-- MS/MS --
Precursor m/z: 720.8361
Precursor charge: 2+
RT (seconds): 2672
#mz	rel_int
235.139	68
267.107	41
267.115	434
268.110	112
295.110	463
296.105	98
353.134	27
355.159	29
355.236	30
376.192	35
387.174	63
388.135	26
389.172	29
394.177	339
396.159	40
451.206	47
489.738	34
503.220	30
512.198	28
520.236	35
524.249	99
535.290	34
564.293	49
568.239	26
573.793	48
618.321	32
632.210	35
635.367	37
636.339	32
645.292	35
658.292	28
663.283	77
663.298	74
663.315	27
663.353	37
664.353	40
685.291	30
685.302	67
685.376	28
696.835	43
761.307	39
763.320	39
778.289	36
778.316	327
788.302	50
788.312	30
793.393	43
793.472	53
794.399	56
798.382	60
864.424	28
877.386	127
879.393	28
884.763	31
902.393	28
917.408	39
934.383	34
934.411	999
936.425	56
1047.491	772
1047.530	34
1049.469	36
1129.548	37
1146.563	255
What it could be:
1. MYVIGVDEFHCK (99%)
Modifications: none; Calculated mass: 1439.6577 Da; Explained intensity: 68%; Bonds covered: 7 of 11; Neutral mass: 1439.658 Da
Annotation: a2 = 267.115, b2 = 295.110, y3 = 387.174, b3 = 394.177, y9 2+ = 524.249, b5 = 564.293, y10 2+ = 573.793, y5-H2O = 645.292, y5 = 663.298, b6 = 663.353, y6 = 778.316, y7 = 877.386, y8 = 934.411, y9 = 1047.491, y10-NH3 = 1129.548, y10 = 1146.563

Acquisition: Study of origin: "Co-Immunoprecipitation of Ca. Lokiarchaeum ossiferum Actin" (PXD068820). The sample derives from Candidatus Lokiarchaeum ossiferum. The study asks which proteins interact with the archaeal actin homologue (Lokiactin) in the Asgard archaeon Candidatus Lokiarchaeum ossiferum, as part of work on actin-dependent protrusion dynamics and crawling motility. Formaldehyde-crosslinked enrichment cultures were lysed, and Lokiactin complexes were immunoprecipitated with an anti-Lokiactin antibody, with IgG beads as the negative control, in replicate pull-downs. Mild formaldehyde crosslinking, detergent lysis, anti-Lokiactin or IgG magnetic-bead IP; on-bead LysC/trypsin digestion, C18 StageTips; nanoLC (Aurora C18, 60 min gradient) on timsTOF HT in DDA-PASEF mode; FragPipe label-free quantification. Sample details: material: formaldehyde-crosslinked cell lysate; treatment: anti-Lokiactin antibody pull-down; extract: immunoprecipitation, on-bead digest. Protein cleavage by trypsin. Measurements were performed with timsTOF HT as the instrument.